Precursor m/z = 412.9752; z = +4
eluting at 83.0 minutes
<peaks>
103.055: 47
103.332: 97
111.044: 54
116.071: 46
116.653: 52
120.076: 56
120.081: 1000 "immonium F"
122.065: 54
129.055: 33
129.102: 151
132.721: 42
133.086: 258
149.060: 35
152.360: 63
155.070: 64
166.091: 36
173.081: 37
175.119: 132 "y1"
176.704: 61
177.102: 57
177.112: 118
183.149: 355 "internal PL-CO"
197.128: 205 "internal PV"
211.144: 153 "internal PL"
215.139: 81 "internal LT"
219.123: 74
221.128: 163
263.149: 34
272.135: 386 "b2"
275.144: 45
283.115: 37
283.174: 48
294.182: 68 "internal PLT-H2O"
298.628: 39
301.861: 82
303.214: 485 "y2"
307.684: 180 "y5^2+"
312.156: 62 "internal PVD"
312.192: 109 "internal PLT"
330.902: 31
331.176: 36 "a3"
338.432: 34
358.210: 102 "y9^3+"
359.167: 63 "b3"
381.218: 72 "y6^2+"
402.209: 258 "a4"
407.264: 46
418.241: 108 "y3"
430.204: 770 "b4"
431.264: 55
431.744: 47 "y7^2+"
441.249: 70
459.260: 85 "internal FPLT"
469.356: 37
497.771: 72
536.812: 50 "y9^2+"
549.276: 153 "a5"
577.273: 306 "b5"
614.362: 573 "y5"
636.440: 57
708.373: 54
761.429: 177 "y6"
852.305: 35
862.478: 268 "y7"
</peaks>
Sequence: RN(+0.98)SAFPLTFPVDKR [almost certain]
Mods: deamidation on N2 | Intensity explained: 73% | Backbone bonds with an ion: 10 of 13 | From protein: Transmembrane protease serine 9 (TMPRSS9, A0A2B4SA38) | Protein positions: 516-529 | Measured neutral mass: 1647.872 Da

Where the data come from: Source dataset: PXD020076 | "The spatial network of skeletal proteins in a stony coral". The sample was prepared from Stylophora pistillata. Recorded for this sample: material: skeleton (cleaned skeletal powder); treatment: BS3 cross-linking; extract: EDTA-soluble skeletal organic matrix. The protease here was trypsin. The mass spectrometer used for acquisition was Q Exactive HF.